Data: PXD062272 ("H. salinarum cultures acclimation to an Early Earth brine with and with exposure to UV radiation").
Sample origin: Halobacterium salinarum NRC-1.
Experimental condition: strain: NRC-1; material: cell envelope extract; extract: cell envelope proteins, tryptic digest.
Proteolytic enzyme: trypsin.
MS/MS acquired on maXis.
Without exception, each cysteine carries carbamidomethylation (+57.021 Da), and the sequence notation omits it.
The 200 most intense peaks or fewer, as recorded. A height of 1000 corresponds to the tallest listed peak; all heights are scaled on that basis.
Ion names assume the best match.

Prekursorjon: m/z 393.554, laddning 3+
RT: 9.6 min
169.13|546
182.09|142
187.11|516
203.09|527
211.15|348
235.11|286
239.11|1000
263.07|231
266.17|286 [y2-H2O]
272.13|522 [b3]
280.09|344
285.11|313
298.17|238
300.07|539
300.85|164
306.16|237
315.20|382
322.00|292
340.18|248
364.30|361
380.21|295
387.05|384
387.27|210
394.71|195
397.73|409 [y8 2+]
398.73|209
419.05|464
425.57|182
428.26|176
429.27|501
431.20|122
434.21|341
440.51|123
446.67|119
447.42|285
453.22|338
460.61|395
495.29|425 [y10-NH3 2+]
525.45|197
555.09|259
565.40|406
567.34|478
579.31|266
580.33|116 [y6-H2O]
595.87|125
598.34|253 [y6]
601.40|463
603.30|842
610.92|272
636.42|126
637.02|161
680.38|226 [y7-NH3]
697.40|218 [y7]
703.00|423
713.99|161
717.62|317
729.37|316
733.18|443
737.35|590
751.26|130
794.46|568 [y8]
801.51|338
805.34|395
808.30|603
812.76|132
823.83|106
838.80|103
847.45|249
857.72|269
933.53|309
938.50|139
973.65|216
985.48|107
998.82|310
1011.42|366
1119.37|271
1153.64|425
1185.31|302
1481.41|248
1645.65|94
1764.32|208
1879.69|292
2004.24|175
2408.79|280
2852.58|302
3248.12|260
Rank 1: GDVLPVGGVTHK, 90%
PTMs: none; Formula: C52H87N15O16; Theoretical neutral mass: 1177.6455 Da; Share of listed intensity explained: 11%; Bond coverage: 4 of 11; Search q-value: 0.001; Taxon: Halobacterium salinarum; Stretches of unproven order: G1-V3, G7-K12